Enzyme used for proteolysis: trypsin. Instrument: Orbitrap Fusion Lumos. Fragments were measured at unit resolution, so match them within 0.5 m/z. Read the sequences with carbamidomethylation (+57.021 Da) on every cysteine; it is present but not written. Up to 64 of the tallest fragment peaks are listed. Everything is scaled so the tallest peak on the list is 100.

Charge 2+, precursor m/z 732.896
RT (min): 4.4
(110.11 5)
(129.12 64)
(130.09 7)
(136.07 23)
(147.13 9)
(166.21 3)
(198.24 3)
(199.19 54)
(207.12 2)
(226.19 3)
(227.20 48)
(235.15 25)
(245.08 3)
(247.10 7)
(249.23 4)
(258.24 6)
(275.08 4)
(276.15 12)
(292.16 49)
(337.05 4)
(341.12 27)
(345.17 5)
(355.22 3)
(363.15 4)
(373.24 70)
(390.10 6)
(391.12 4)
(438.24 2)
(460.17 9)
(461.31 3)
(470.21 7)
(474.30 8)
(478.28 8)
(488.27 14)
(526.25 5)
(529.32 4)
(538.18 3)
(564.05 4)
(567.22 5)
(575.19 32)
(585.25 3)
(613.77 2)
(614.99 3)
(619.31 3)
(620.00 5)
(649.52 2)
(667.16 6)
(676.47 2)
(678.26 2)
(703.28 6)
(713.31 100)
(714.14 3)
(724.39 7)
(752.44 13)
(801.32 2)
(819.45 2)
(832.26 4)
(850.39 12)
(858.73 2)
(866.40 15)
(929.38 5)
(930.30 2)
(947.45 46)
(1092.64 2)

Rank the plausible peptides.
1. LIYKPHPQDPEK [0.99]

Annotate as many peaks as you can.
immonium H at 110.11, y1-H2O at 129.12, immonium Y at 136.07, y1 at 147.13, a2 at 199.19, b2 at 227.20, y2-H2O at 258.24, y2 at 276.15, y3-H2O at 355.22, y3 at 373.24, b3 at 390.10, y4-H2O at 470.21, y8^2+ at 474.30, y4 at 488.27, y10^2+ at 620.00, y11^2+ at 676.47, y6 at 713.31, y6 isotope at 714.14, b6 at 752.44, y7 at 850.39, y8-H2O at 929.38, y8-H2O isotope at 930.30, y8 at 947.45, b9 at 1092.64

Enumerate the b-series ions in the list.
b2, b3, b6 and b9.

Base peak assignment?
Ion y6 is the peak at m/z 713.31: the last 6 residues (PQDPEK), charge 1+.

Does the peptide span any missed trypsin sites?
No missed cleavages.